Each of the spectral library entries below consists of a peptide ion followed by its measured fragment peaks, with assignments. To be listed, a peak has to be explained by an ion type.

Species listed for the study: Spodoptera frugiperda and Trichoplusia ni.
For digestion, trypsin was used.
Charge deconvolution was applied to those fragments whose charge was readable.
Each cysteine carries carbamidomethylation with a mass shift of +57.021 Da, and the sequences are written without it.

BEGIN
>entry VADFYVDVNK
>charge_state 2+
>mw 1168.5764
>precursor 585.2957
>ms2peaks
1. mz=999.477 int=100 <y8>
2. mz=1070.523 int=81 <y9>
3. mz=737.386 int=80 <y6>
4. mz=143.118 int=78 <a2>
5. mz=574.320 int=59 <y5>
6. mz=171.113 int=57 <b2>
7. mz=286.140 int=44 <b3>
8. mz=475.251 int=41 <y4>
9. mz=261.156 int=39 <y2>
10. mz=426.164 int=32 <int DFY>
11. mz=884.457 int=30 <y7>
12. mz=360.225 int=28 <y3>
13. mz=378.167 int=21 <int YVD>
14. mz=120.082 int=13 <imm. F>
15. mz=129.103 int=13 <y1-H2O>
16. mz=235.109 int=13 <int DF-CO>
17. mz=147.113 int=12 <y1>
18. mz=263.104 int=12 <int DF>
19. mz=136.076 int=12 <imm. Y>
20. mz=525.234 int=10 <int DFYV>
21. mz=334.141 int=9 <int ADF>
22. mz=263.138 int=7 <int YV>
23. mz=244.131 int=6 <y2-NH3>
END
Chance of being right: 99%

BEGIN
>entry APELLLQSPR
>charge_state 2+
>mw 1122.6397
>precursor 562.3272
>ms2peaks
1. mz=713.431 int=100 <y6>
2. mz=955.558 int=95 <y8>
3. mz=826.516 int=92 <y7>
4. mz=600.347 int=91 <y5>
5. mz=1052.611 int=62 <y9>
6. mz=487.263 int=41 <y4>
7. mz=298.140 int=34 <b3>
8. mz=227.103 int=29 <int PE>
9. mz=340.187 int=28 <int PEL>
10. mz=359.204 int=22 <y3>
11. mz=169.098 int=22 <b2>
12. mz=141.103 int=21 <a2>
13. mz=411.225 int=18 <b4>
14. mz=453.272 int=11 <int PELL>
15. mz=524.309 int=11 <b5>
16. mz=383.230 int=10 <a4>
17. mz=496.314 int=10 <a5>
18. mz=199.108 int=10 <int PE-CO>
19. mz=937.547 int=9 <y8-H2O>
20. mz=1034.596 int=8 <y9-H2O>
21. mz=272.172 int=8 <y2>
22. mz=243.134 int=5 <int EL>
23. mz=255.145 int=4 <y2-NH3>
24. mz=280.129 int=4 <b3-H2O>
25. mz=470.236 int=4 <y4-NH3>
26. mz=215.140 int=3 <int EL-CO>
27. mz=637.391 int=3 <b6>
28. mz=175.120 int=3 <y1>
29. mz=329.184 int=3 <int LQS>
30. mz=566.357 int=3 <int PELLL>
31. mz=342.178 int=3 <y3-NH3>
32. mz=356.219 int=3 <int ELL>
33. mz=696.412 int=3 <y6-NH3>
34. mz=270.145 int=2 <a3>
35. mz=469.251 int=2 <y4-H2O>
36. mz=227.175 int=2 <int LL>
37. mz=609.400 int=2 <a6>
38. mz=809.493 int=2 <y7-NH3>
39. mz=199.180 int=2 <int LL-CO>
40. mz=583.320 int=2 <y5-NH3>
41. mz=338.208 int=2 <int ELL-H2O>
42. mz=393.214 int=1 <b4-H2O>
43. mz=765.447 int=1 <b7>
44. mz=506.300 int=1 <b5-H2O>
END
Chance of being right: 99%